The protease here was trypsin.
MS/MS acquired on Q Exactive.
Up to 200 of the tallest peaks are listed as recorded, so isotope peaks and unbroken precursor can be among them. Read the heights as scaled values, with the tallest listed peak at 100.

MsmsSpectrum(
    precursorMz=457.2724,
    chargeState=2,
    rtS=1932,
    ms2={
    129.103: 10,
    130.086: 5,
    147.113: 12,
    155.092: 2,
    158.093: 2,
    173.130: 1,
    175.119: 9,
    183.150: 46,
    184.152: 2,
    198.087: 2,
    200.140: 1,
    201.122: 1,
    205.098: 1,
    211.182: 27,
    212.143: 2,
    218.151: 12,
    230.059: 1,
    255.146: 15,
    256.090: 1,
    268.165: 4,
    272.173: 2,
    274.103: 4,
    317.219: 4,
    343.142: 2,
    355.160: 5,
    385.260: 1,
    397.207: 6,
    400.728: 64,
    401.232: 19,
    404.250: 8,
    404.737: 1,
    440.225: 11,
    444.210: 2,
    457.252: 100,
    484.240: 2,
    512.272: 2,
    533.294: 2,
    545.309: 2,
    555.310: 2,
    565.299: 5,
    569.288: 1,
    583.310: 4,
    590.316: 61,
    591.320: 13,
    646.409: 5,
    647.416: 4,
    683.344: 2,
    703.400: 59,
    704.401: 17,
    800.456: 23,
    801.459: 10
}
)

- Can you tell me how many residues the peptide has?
  Peptide length = 9 residues.

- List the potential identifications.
  LPLGESVAK
Match probability: 0.99
Other possibilities: none

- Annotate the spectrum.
  y8++ = 400.728, y6 = 590.316, y7 = 703.400, a2 = 183.150, y8 = 800.456, y8++ isotope = 401.232, y7 isotope = 704.401, y6 isotope = 591.320, y1 = 147.113, y2 = 218.151, y8 isotope = 801.459, y1-H2O = 129.103, y4 = 404.250, int. PLGE = 397.207, y1-NH3 = 130.086, int. PLGESV = 583.310, y3 = 317.219, int. GES = 274.103, int. PLG = 268.165, int. PLGES = 484.240, a2 isotope = 184.152, y5 = 533.294, y2-H2O = 200.140, y2-NH3 = 201.122

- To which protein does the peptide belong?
  Probable phosphoketolase (BAB2_0836, Q2YK44), residues 745 to 753.

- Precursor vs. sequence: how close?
  That is an error of +2.4 ppm, since the calculated m/z is 457.2713.

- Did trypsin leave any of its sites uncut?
  None were missed.